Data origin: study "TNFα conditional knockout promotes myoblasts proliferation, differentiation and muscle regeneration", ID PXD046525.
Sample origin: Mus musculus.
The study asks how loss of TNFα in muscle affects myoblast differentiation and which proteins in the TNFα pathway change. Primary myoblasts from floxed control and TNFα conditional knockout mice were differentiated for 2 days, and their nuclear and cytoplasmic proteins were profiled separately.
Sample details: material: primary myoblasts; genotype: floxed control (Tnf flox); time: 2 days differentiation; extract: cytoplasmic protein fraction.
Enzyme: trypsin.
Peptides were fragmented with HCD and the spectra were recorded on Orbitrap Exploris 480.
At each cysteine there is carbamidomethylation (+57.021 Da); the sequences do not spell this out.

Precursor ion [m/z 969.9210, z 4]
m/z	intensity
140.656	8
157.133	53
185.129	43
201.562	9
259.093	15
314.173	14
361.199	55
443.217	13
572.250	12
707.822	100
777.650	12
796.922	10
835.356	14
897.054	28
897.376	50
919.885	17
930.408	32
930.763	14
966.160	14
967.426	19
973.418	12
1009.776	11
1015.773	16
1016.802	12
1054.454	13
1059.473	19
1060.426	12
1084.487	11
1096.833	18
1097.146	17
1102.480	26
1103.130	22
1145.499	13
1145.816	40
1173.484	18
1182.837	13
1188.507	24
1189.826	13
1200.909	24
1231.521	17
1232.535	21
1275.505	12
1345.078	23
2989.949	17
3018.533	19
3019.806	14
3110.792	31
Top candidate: ALEEEEMEQVGQAEHLEEEHDPSPEEQDRDWR
Assignment confidence: 0.90
Mods: none; Formula: C160H238N46O65S; Share of listed intensity explained: 48%; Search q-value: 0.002; Organism: Mus musculus; Measured neutral mass: 3875.655 Da
Peak assignments:
a2	157.133
b2	185.129
int. EE	259.093
b3	314.173
y2	361.199
b4	443.217
b5	572.250
y11++	707.822
y20+++	835.356
y22+++	897.054
y25+++	1015.773
y26+++	1059.473
y27+++	1102.480
y28+++	1145.499
b10	1188.507
y30+++	1231.521
y22++	1345.078